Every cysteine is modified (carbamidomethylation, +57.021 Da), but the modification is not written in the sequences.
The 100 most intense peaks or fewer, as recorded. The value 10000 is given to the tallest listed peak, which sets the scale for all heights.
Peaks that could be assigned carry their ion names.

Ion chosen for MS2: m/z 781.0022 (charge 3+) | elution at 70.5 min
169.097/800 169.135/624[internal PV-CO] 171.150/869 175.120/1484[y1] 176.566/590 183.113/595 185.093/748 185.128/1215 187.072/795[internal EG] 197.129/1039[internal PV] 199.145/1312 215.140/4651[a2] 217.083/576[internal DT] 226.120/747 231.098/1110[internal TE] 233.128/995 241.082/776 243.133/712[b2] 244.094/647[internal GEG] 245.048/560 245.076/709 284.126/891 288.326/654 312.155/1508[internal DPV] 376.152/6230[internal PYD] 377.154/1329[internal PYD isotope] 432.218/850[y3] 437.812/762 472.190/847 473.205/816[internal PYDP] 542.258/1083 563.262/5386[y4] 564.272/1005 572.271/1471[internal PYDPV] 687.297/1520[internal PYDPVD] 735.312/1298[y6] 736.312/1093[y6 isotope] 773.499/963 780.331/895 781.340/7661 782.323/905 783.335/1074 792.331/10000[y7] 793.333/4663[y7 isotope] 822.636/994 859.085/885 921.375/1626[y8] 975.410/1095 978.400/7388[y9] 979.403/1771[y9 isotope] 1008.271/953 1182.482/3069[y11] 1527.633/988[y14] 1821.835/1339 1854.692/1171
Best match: ELPYDPVDTEGFGEGGDMQER, probability 90%
Chemical formula: C99H145N25O39S; Error: -0.2 ppm; Intensity explained: 65%; Cleavages seen: 10 of 20; Protein match: Nitric oxide-associated protein 1 (NOA1, Q8NC60); Location: 51-71; Precursor neutral mass: 2339.985 Da

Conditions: The analysed material came from Homo sapiens. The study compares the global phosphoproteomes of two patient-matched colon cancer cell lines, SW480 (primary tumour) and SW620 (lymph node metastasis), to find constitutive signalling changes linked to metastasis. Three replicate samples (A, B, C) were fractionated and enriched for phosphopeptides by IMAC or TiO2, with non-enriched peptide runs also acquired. The sample: material: cultured colon cancer cells; method: Q Exactive LC-MS/MS. The digestion used trypsin. For these spectra the fragmentation method was HCD.